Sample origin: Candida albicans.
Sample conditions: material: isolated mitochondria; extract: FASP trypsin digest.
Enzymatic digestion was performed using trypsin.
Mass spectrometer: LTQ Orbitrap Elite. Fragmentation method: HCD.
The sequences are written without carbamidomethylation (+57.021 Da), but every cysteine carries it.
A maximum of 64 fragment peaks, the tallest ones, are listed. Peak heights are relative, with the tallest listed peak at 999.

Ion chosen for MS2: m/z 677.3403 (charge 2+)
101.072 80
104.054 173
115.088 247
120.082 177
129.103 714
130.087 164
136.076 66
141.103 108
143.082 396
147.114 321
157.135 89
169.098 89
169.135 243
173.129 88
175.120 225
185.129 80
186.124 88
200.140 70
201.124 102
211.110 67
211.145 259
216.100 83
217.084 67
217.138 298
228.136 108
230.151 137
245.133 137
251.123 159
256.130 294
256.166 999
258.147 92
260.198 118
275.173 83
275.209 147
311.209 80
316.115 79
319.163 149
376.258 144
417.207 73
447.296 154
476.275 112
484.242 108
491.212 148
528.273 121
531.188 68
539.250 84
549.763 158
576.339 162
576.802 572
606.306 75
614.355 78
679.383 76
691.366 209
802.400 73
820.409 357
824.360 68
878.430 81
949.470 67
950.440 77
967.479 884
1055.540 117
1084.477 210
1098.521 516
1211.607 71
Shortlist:
1. AALMFEDEATKK (secure)
Modified residues: none
Theoretical neutral mass: 1352.6646 Da
Matched intensity: 61%
Bond coverage: 10 of 11
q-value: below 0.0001
Source protein: Aminopeptidase 2 (APE2, Q59KZ1)
Position in protein: 668-679
Neutral mass: 1352.666 Da
Residues the ladder does not order: none
Peak annotations: immonium M (104.054), a2 (115.088), immonium F (120.082), y1-H2O (129.103), y1-NH3 (130.087), b2 (143.082), y1 (147.114), internal AL-CO (157.135), internal AL (185.129), internal LM-CO (217.138), internal TK (230.151), internal LM (245.133), b3 (256.166), y2 (275.209), internal DEA (316.115), y3 (376.258), y4 (447.296), y8^2+ (484.242), y9^2+ (549.763), y5 (576.339), y10^2+ (606.306), y6 (691.366), y7-H2O (802.400), y7 (820.409), y8-H2O (949.470), y8 (967.479), y9 (1098.521), y10 (1211.607)